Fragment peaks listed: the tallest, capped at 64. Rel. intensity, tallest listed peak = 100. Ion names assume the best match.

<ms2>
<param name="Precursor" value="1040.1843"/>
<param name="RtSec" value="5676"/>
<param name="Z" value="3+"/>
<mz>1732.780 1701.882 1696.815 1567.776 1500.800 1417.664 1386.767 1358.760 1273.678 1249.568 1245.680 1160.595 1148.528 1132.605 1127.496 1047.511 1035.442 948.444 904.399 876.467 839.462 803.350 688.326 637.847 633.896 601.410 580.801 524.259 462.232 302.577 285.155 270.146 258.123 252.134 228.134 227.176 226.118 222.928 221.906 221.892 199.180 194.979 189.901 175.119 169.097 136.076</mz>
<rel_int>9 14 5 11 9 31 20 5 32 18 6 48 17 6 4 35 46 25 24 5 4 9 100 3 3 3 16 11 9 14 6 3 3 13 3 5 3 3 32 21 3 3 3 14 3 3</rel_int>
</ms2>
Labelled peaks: 688.33 = y6, 1160.60 = b10, 1035.44 = y9, 1047.51 = b9, 1273.68 = b11, 1417.66 = y13, 948.44 = b8, 904.40 = y8, 1386.77 = b12, 1249.57 = y11, 1148.53 = y10, 580.80 = b10²⁺, 1701.88 = b15, 175.12 = y1, 252.13 = int. PAT-H2O, 524.26 = b9²⁺, 803.35 = y7, 1500.80 = b13, 1732.78 = y16, 462.23 = y4, 1245.68 = a11, 1132.61 = a10, 1358.76 = a12, 227.18 = int. IL, 228.13 = int. IN, 199.18 = int. IL-CO, 270.15 = int. PAT, 136.08 = Imm-Y, 169.10 = int. PA
Call: ALREEGYEVILINSNPATIMTDPETADR
Match confidence: 99%
Modified residues: none
Bonds covered: 15 of 27

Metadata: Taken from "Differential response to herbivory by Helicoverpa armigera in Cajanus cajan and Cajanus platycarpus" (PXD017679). The sample material stems from Cajanus cajan. Sample conditions: material: leaf. Enzymatic digestion was performed using trypsin. The measurements were made on Q Exactive HF.